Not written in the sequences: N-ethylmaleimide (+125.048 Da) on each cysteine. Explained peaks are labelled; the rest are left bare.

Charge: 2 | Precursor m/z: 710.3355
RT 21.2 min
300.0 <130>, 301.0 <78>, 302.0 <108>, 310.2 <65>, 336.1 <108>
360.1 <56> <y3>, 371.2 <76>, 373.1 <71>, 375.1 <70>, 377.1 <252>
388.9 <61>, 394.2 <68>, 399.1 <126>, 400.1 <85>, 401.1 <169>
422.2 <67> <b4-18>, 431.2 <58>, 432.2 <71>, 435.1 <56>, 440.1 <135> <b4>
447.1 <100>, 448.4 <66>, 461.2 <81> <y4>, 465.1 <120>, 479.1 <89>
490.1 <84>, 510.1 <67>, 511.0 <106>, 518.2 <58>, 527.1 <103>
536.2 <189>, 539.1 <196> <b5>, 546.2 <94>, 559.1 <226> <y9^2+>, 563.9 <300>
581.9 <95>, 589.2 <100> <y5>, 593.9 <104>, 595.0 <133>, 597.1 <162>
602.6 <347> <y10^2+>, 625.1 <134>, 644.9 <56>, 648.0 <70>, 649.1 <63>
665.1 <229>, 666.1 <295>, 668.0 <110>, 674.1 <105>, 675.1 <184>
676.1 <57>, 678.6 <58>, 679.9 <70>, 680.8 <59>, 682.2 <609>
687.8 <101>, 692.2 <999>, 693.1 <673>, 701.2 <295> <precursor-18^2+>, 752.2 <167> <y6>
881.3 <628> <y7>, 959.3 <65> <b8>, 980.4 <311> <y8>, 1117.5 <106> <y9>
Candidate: NTSHVEYQTANR 99%
PTMs: none | Molecular formula: C58H90N20O22 | Theoretical neutral mass: 1418.6539 Da | Share of listed intensity explained: 27% | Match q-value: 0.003 | Neutral mass: 1418.656 Da | Order taken from the database: N1-T2, A10-R12

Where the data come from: The peptides result from digestion with trypsin. The spectra come from Orbitrap Fusion Lumos, and fragmentation was by CID. Fragment m/z values are accurate only to about 0.5.